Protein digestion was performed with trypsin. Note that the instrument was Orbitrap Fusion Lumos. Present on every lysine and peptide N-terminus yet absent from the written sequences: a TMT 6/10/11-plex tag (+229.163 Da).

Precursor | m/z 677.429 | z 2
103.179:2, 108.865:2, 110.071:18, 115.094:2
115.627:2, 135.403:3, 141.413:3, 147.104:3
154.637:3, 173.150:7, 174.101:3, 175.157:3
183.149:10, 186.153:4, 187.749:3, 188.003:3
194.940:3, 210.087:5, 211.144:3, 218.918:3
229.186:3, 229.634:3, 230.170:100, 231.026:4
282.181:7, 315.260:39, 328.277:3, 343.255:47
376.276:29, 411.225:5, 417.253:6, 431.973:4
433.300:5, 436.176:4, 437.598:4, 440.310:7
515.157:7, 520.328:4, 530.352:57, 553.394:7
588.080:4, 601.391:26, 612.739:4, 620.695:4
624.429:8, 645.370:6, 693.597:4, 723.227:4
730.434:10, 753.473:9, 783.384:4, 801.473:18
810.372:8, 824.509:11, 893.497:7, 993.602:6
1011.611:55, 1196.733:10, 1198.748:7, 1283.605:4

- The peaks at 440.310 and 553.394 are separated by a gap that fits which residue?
  gap=113.084; residue=leucine or isoleucine (L/I); residue mass=113.084

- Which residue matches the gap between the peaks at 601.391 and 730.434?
  The interval measures 129.043 and matches glutamate (E), residue mass 129.043.

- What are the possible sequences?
  LPIAEAPGK 99%

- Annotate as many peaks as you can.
  230.170: whole tag | 530.352: y(3) | 1011.611: y(8) | 343.255: b(1) | 315.260: a(1) | 376.276: y(1) | 601.391: y(4) | 801.473: y(6) | 824.509: b(6) | 730.434: y(5) | 183.149: PI-CO internal | 753.473: b(5) | 624.429: b(4) | 282.181: PIA internal | 440.310: b(2) | 553.394: b(3) | 993.602: y(8)-H2O | 433.300: y(2) | 411.225: PIAE internal | 211.144: PI internal

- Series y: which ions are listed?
  y1, y2, y3, y4, y5, y6 and y8.

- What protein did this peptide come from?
  SEC24 homolog C, COPII coat complex component (SEC24C, A0A8P0NGQ2), residues 671 to 679.

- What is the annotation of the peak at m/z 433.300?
  m/z 433.300 is assigned as y(2), that is, the last 2 residues (GK), charge 1+.

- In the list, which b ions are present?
  b1, b2, b3, b4, b5 and b6.